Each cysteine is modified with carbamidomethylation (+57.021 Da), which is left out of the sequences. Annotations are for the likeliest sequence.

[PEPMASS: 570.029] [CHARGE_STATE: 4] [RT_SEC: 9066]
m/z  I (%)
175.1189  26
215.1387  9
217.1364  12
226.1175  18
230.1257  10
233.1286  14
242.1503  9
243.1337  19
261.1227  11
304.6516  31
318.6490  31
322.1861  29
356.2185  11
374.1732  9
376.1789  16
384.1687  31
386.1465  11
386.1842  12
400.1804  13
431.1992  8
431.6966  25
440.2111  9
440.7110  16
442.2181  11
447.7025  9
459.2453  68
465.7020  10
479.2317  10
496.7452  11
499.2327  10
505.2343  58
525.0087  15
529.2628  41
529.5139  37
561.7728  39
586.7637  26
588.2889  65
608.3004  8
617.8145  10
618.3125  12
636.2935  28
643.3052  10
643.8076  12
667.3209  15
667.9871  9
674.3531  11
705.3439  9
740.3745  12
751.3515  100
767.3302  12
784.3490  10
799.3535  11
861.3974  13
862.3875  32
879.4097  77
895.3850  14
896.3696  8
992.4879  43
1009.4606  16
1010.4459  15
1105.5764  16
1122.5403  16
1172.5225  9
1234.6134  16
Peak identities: 175.12 (y1 +R); 322.19 (y2 +F); 459.25 (y3 +H); 230.13 (y3++); 588.29 (y4 +E); 751.35 (y5 +Y); 376.18 (y5++); 879.41 (y6 +Q); 440.21 (y6++); 992.49 (y7 +L); 496.75 (y7++); 1105.58 (y8 +L); 1234.61 (y9 +E); 617.81 (y9++); 674.35 (y10++ +L); 705.34 (y16+++); 529.26 (y16++++); 261.12 (b2 +YP); 799.35 (b6); 400.18 (b6++); 465.70 (b7++ +M); 1172.52 (b9 +LE); 586.76 (b9++); 643.31 (b10++ +L); 442.22 (y3-NH3); 861.40 (y6-H2O); 862.39 (y6-NH3); 431.20 (y6-H2O++); 431.70 (y6-NH3++); 233.13 (a2); 215.14 (internal LE-CO); 226.12 (internal PQ); 242.15 (internal LQ); 243.13 (internal LE); 356.22 (internal LEL); 374.17 (internal MLE); 386.15 (internal PQC); 499.23 (internal PQCL); 636.29 (internal PQCLH); 767.33 (internal PQCLHM); 529.51 (y16++++ 13C); 618.31 (y9++ 13C); 643.81 (b10++ 13C)
Peptide call: YPQCLHMLELLQYEHFR
Conf.: 99%
Mods: only the fixed ones | Explained intensity: 71% | Bond coverage: 13 of 16 | Source protein: Mediator of RNA polymerase II transcription subunit 31 (MED31, Q9Y3C7) | Observed mass: 2276.087 Da | Order not fixed by the main ion series: Q3-H6

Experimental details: The material is from Homo sapiens. Sample conditions: strain: LoVo. Digestion enzyme: trypsin. The spectra were recorded with HCD fragmentation.